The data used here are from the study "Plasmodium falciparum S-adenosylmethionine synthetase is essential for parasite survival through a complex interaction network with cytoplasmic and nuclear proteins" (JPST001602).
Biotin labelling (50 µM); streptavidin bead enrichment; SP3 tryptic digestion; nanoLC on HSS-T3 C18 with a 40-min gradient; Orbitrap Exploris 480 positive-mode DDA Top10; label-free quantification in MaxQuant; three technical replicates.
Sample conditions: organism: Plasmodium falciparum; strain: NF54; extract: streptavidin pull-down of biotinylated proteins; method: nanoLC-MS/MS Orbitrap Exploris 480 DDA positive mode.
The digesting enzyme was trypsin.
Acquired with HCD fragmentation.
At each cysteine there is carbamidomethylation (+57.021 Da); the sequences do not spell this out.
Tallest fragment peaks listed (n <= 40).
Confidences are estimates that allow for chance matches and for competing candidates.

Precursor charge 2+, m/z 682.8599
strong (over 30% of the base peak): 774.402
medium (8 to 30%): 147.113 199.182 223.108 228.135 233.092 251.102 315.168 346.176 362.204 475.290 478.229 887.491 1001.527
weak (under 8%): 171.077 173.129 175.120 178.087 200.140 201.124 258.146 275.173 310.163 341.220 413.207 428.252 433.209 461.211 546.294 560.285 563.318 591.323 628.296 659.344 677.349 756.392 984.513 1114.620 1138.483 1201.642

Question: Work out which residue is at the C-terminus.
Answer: Lysine (K).

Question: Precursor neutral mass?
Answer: Computed: 1363.705 Da. Method: (m/z − 1.00728) × 2.

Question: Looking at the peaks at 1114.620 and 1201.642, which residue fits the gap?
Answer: The gap comes to 87.022. The residue that fits is serine (S), residue mass 87.032.

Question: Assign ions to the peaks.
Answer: 147.11 -> y1 +K; 275.17 -> y2 +Q; 362.20 -> y3 +S; 475.29 -> y4 +L; 677.35 -> y6 +SD; 774.40 -> y7 +P; 887.49 -> y8 +L; 1001.53 -> y9 +N; 1114.62 -> y10 +L; 1201.64 -> y11 +S; 251.10 -> b2 +YS; 478.23 -> b4 +LN; 591.32 -> b5 +L; 258.15 -> y2-NH3; 659.34 -> y6-H2O; 756.39 -> y7-H2O; 984.51 -> y9-NH3; 233.09 -> b2-H2O; 346.18 -> b3-H2O; 461.21 -> b4-NH3; 223.11 -> a2; 563.32 -> a5; 173.13 -> internal SL-CO; 200.14 -> internal LN-CO; 201.12 -> internal SL; 228.14 -> internal LN; 315.17 -> internal SLN; 341.22 -> internal LNL; 413.21 -> internal LPSD; 428.25 -> internal SLNL; 628.30 -> internal PSDLSQ

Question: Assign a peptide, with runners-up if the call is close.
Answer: YSLNLPSDLSQK, 99%

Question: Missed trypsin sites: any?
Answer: No.

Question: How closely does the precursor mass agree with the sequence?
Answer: The calculated m/z equals 682.8564; accordingly, the error equals +5.1 ppm.

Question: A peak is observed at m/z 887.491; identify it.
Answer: It is y8 at m/z 887.491: the last 8 residues (LPSDLSQK), charge 1+.